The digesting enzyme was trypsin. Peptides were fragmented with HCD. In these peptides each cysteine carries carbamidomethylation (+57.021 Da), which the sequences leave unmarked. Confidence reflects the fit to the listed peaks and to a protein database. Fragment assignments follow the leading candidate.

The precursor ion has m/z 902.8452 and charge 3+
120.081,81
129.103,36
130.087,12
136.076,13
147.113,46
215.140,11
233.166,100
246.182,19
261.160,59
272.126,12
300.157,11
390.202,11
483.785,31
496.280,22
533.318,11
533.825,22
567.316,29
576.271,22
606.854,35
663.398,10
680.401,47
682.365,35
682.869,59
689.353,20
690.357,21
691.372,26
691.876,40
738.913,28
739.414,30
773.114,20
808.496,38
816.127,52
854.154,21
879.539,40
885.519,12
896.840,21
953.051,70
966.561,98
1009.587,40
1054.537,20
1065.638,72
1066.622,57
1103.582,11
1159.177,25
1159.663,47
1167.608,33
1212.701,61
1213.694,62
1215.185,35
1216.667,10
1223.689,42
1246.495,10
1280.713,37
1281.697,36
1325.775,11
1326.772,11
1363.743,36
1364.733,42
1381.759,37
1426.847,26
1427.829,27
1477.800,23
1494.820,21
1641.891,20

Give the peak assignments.
147.113 [y1+]; 246.182 [y2+]; 496.280 [y4+]; 567.316 [y5+]; 680.401 [y6+]; 808.496 [y7+]; 879.539 [y8+]; 966.561 [y9+]; 483.785 [y9++]; 1065.638 [y10+]; 533.318 [y10++]; 1212.701 [y11+]; 606.854 [y11++]; 1325.775 [y12+]; 663.398 [y12++]; 1426.847 [y13+]; 953.051 [y17++]; 1009.587 [y18++]; 1159.177 [y21++]; 773.114 [y21+++]; 1223.689 [y22++]; 816.127 [y22+++]; 261.160 [b2+]; 390.202 [b3+]; 576.271 [b5+]; 689.353 [b6+]; 1054.537 [b9+]; 1167.608 [b10+]; 1280.713 [b11+]; 1381.759 [b12+]; 691.372 [b12++]; 1494.820 [b13+]; 1641.891 [b14+]; 129.103 [y1-H2O+]; 130.087 [y1-NH3+]; 1215.185 [y22-NH3++]; 1363.743 [b12-H2O+]; 682.365 [b12-H2O++]; 738.913 [b13-H2O++]; 233.166 [a2+]; 896.840 [precursor-H2O+++]; 215.140 [int LT]; 300.157 [int LEG]; 120.081 [immonium F]; 136.076 [immonium Y]; 691.876 [b12++ 13C]; 739.414 [b13-H2O++ 13C]; 1213.694 [y11+ 13C]; 1326.772 [y12+ 13C]

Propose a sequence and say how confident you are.
FLEGELIHDLLTIFVSAKLASYVK (secure, 99%)